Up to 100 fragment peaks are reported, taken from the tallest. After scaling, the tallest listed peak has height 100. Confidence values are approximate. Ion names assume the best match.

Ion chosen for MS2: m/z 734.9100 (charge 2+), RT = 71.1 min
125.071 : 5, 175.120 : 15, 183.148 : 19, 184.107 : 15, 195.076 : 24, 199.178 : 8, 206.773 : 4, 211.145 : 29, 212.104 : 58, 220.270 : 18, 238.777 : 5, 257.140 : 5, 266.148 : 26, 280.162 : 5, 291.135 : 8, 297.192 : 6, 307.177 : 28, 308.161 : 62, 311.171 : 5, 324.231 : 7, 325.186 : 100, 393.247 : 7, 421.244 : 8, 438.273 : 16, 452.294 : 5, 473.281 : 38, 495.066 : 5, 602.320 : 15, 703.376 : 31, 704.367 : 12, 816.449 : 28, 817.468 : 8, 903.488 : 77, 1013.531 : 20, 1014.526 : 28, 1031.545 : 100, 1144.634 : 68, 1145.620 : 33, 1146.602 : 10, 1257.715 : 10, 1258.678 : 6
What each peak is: 175.120 (y1) | 473.281 (y4) | 602.320 (y5) | 703.376 (y6) | 816.449 (y7) | 903.488 (y8) | 1031.545 (y9) | 1144.634 (y10) | 1257.715 (y11) | 212.104 (b2) | 325.186 (b3) | 438.273 (b4) | 1013.531 (y9-H2O) | 1014.526 (y9-NH3) | 195.076 (b2-NH3) | 307.177 (b3-H2O) | 308.161 (b3-NH3) | 421.244 (b4-NH3) | 184.107 (a2) | 297.192 (a3) | 183.148 (int. PL-CO) | 211.145 (int. PL)
Call: NPLIQSLTEGQLR
Conf.: 99%
Elemental formula: C63H109N19O21
Bonds covered: 9 of 12
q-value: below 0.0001
Precursor neutral mass: 1467.805 Da
Order taken from the database: N1-P2, G10-L12

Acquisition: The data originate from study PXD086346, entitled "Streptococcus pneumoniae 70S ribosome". The material is from Streptococcus pneumoniae TIGR4. The sample: strain: TIGR4; material: purified 70S ribosome; extract: in-gel trypsin digest, three gel slices. The digest was prepared with trypsin. Which instrument? Q Exactive HF.